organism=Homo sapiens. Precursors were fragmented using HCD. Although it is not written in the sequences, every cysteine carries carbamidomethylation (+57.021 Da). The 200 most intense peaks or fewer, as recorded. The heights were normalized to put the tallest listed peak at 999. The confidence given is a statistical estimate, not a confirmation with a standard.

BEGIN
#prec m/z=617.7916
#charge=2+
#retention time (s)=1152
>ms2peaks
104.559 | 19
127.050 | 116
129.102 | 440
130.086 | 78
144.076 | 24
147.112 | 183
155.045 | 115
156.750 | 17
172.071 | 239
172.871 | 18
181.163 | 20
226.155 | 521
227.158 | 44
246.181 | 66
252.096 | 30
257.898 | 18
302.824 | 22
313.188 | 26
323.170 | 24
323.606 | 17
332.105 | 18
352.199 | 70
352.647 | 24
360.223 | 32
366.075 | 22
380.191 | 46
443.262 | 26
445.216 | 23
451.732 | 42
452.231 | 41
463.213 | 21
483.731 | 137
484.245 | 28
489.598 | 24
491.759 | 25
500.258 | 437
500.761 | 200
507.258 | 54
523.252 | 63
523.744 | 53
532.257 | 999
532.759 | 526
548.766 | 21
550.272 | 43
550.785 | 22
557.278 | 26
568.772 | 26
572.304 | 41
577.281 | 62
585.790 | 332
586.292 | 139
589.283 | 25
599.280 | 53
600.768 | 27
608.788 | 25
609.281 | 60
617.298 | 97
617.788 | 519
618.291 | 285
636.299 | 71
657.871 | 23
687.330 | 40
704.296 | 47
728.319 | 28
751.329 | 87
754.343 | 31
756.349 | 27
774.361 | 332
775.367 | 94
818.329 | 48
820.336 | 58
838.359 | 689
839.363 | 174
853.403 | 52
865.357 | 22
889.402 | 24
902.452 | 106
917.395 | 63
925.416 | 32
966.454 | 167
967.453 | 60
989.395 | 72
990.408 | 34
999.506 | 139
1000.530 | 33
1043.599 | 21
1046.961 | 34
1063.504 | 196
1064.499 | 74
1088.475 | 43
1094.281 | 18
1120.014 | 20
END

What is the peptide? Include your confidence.
GNPKSDEM[+15.9949]NVK [0.99]

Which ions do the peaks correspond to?
147.112 = y1 | 246.181 = y2 | 360.223 = y3 | 507.258 = y4 | 636.299 = y5 | 751.329 = y6 | 838.359 = y7 | 966.454 = y8 | 483.731 = y8^2+ | 1063.504 = y9 | 532.257 = y9^2+ | 589.283 = y10^2+ | 172.071 = b2 | 599.280 = b6 | 728.319 = b7 | 989.395 = b9 | 129.102 = y1-H2O | 130.086 = y1-NH3 | 443.262 = y4-CH4SO | 572.304 = y5-CH4SO | 687.330 = y6-CH4SO | 774.361 = y7-CH4SO | 902.452 = y8-CH4SO | 451.732 = y8-CH4SO^2+ | 999.506 = y9-CH4SO | 500.258 = y9-CH4SO^2+ | 523.252 = y9-H2O^2+ | 523.744 = y9-NH3^2+ | 557.278 = y10-CH4SO^2+ | 155.045 = b2-NH3 | 252.096 = b3-NH3 | 380.191 = b4-NH3 | 144.076 = a2 | 585.790 = prec-CH4SO^2+ | 608.788 = prec-H2O^2+ | 609.281 = prec-NH3^2+ | 617.788 = prec^2+ | 226.155 = PK internal | 313.188 = PKS internal | 227.158 = PK internal M+1 | 452.231 = y8-CH4SO^2+ M+1 | 500.761 = y9-CH4SO^2+ M+1 | 532.759 = y9^2+ M+1 | 586.292 = prec-CH4SO^2+ M+1 | 618.291 = prec^2+ M+1 | 775.367 = y7-CH4SO M+1 | 839.363 = y7 M+1 | 967.453 = y8 M+1 | 1064.499 = y9 M+1

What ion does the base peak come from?
Peak m/z 532.257 -> y9^2+: the last 9 residues (PKSDEMNVK), charge 2+.

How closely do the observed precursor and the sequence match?
The computed m/z is 617.7903; the error is therefore +2.2 ppm.

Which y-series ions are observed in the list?
y1, y2, y3, y4, y5, y6, y7, y8, y9 and y10.